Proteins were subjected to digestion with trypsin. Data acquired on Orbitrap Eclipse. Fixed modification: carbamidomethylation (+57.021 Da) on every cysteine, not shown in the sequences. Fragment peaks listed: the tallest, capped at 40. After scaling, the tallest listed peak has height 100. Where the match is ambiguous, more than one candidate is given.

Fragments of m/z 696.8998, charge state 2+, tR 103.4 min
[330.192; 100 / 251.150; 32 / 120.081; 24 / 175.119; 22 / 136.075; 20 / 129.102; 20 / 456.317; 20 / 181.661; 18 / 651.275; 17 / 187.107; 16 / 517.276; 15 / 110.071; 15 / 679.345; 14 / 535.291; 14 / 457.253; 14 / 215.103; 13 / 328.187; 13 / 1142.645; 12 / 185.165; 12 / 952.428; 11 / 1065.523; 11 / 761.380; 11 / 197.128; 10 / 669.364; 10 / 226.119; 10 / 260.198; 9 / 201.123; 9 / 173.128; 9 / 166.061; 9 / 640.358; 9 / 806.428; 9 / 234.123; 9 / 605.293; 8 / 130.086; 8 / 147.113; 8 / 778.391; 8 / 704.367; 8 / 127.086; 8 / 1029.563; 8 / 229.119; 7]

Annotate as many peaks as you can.
mz,ion
147.113,y1
260.198,y2
456.317,y4
1029.563,y9
1142.645,y10
640.358,y11++
251.150,b2
129.102,y1-H2O
130.086,y1-NH3
328.187,int. EVV
110.071,immonium H

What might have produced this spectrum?
IHLDEVVMPVLK (confidence 99%)